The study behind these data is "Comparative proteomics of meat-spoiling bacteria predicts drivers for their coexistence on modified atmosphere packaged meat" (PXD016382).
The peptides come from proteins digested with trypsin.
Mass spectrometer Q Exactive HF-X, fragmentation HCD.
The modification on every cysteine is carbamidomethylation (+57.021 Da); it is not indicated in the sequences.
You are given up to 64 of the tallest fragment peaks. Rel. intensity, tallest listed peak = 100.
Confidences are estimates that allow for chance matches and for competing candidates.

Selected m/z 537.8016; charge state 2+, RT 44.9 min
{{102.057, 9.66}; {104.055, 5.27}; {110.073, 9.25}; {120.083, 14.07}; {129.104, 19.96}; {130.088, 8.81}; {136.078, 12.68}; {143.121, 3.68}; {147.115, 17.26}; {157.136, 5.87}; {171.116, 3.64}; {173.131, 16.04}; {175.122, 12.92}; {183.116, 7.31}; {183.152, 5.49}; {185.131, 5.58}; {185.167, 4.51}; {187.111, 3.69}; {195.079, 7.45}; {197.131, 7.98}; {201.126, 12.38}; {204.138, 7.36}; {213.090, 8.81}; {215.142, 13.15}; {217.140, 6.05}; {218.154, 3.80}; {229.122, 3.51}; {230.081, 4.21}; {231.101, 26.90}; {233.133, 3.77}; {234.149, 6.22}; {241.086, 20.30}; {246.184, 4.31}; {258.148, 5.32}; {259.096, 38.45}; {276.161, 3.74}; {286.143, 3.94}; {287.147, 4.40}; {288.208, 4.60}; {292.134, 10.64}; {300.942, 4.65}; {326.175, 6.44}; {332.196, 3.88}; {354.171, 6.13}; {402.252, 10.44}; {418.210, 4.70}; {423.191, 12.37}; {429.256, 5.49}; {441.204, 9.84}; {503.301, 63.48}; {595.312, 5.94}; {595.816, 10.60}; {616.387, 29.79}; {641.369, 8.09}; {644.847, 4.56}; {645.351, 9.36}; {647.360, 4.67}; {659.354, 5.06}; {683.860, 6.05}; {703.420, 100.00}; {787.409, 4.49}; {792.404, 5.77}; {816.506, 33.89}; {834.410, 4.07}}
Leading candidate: EEISITNIR 0.99
Calculated monoisotopic mass: 1073.5717 Da
Backbone bonds with an ion: 7 of 8
Stretches of unproven order: none
Peaks accounted for: 102.06 -> a1, 173.13 -> internal IS-28, 175.12 -> y1, 183.12 -> internal IS-18, 197.13 -> internal IT-18, 201.13 -> internal IS, 215.14 -> internal IT, 231.10 -> a2, 241.09 -> b2-18, 259.10 -> b2, 288.21 -> y2, 354.17 -> b3-18, 402.25 -> y3, 441.20 -> b4-18, 503.30 -> y4, 616.39 -> y5, 703.42 -> y6, 816.51 -> y7